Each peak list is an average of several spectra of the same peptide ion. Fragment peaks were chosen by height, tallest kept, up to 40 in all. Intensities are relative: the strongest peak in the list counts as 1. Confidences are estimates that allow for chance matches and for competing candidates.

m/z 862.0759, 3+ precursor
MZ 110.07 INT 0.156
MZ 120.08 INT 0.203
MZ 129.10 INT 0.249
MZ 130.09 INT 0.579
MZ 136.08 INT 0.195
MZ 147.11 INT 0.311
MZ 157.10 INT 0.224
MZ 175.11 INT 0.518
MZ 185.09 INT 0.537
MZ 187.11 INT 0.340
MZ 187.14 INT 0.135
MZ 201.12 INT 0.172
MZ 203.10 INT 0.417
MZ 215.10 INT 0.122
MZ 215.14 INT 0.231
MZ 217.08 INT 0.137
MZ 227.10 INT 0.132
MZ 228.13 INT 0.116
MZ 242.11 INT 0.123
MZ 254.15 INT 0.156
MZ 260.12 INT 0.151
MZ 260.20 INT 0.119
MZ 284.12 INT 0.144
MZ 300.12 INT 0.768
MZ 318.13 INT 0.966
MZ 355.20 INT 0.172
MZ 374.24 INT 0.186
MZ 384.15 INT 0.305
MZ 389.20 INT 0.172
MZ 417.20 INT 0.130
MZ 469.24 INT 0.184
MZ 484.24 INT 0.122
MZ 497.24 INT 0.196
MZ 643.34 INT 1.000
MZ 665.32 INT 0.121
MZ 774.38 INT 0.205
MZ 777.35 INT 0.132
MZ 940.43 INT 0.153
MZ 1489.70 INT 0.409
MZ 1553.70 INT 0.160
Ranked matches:
* TTDVTGTIELPEGVEM[Oxidation]VMPGDNIK with a sodium ion in place of a proton (+21.982 Da); the site is not settled, probability 0.90
Assigned peaks: 643.34 (y6), 318.13 (b3), 300.12 (b3-H2O), 130.09 (y1-NH3), 185.09 (b2-H2O), 175.11 (a2), 203.10 (b2), 1489.70 (y14-CH4SO), 187.11 (internal DV-CO), 147.11 (y1), 384.15 (internal PGDN), 129.10 (y1-H2O), 215.14 (internal TI), 157.10 (internal GV), 774.38 (y7), 497.24 (internal PGDNI), 374.24 (y3), 201.12 (internal VT), 389.20 (a4), 1553.70 (y14), 260.12 (internal TGT), 217.08 (internal TD), 187.14 (internal TI-CO), 777.35 (y14++), 417.20 (b4), 242.11 (internal TGT-H2O), 215.10 (internal DV), 260.20 (y2), 228.13 (internal NI)

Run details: Sample source (organism): Escherichia coli. The technique used to fragment the peptides was HCD.